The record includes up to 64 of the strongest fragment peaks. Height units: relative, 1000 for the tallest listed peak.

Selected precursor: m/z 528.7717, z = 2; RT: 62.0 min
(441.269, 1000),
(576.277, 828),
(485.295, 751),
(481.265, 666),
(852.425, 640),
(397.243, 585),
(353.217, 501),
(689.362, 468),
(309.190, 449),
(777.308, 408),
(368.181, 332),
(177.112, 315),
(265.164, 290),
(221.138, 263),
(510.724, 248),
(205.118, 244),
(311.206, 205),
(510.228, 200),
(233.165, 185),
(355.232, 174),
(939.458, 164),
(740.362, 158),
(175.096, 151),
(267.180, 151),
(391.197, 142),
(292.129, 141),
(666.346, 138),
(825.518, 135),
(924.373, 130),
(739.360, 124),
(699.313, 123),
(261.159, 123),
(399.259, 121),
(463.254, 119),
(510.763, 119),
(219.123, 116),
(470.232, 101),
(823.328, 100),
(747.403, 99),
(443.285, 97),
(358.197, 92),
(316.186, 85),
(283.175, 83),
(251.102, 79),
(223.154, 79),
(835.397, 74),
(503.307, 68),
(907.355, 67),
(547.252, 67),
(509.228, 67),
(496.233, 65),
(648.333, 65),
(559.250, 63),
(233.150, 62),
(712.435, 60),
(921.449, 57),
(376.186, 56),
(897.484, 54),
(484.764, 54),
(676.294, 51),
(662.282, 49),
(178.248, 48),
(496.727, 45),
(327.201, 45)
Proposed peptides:
* YQVGQLYSV, probability 99%
Modified residues: none | Calculated mass: 1055.5288 Da | Share of listed intensity explained: 33% | Precursor neutral mass: 1055.529 Da | Residues whose order the peaks leave open: Y1-Q2, G4-Q5
Peak assignments: y2 205.118 | b2 292.129 | y3 368.181 | b3 391.197 | y4-18 463.254 | y4 481.265 | b5-17 559.250 | b5 576.277 | y6-18 648.333 | y6 666.346 | b6 689.362 | y7-18 747.403 | b7-17 835.397 | b7 852.425 | b8-18 921.449 | b8 939.458
Likely co-fragmented peptide: FLDGNEM[+15.9949]TL [z=2] - y2 233.150 | b2 261.159 | b3 376.186 | y4 509.228 | b5 547.252 | b6 676.294 | b7 823.328 | b8 924.373

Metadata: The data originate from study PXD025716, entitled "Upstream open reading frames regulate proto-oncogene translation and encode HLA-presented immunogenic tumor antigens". Material from Homo sapiens was analysed. Recorded for this sample: material: CD34-enriched hematopoietic progenitor cells from mobilized blood; clinical group: benign (no hematological malignancy); extract: HLA class I peptides (W6/32 immunoaffinity); method: nano-LC-MS/MS, Orbitrap Fusion Lumos, CID, positive. Undigested sample; no protease applied. Fragment ions were generated by CID.